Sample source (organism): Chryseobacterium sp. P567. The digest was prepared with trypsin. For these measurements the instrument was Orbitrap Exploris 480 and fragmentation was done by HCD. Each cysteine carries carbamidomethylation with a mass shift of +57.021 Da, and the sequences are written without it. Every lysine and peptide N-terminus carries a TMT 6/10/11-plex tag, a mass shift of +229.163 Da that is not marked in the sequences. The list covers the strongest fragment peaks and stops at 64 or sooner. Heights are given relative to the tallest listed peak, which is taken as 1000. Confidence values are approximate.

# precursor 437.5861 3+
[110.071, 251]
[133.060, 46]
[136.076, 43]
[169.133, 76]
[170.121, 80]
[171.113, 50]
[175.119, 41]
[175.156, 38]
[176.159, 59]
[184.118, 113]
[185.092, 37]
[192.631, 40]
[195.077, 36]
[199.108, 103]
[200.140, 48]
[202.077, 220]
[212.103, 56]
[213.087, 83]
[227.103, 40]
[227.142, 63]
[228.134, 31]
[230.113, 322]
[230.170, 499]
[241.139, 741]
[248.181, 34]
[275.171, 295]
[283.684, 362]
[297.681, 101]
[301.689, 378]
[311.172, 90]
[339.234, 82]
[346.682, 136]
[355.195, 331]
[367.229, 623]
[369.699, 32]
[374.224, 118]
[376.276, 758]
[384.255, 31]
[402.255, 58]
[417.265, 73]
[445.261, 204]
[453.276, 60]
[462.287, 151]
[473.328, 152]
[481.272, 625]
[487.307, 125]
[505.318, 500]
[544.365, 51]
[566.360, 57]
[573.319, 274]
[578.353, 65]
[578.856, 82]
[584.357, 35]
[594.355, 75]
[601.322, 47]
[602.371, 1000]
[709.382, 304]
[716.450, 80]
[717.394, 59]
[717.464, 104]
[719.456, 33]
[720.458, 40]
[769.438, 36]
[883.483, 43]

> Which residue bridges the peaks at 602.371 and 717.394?
They sit 115.023 apart, and that matches aspartate (D) (residue mass 115.027).

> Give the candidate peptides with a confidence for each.
* HNLDPEK (prob. 99%)

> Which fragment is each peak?
- 110.071: immonium H
- 184.118: b1 2+
- 185.092: DP-CO internal
- 199.108: PE-CO internal
- 200.140: NL-CO internal
- 213.087: DP internal
- 227.103: PE internal
- 228.134: NL internal
- 230.170: whole tag
- 241.139: b2 2+
- 297.681: b3 2+
- 301.689: y3 2+
- 339.234: a1
- 346.682: b4-NH3 2+
- 355.195: b4 2+
- 367.229: b1
- 376.276: y1
- 453.276: a2
- 481.272: b2
- 487.307: y2-H2O
- 505.318: y2
- 566.360: a3
- 584.357: y3-H2O
- 594.355: b3
- 602.371: y3
- 709.382: b4
- 717.394: y4

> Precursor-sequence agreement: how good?
That is an error of -2.4 ppm, since the calculated m/z is 437.5871.

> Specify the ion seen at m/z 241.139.
Peak m/z 241.139 -> b2 2+: the first 2 residues (HN), charge 2+.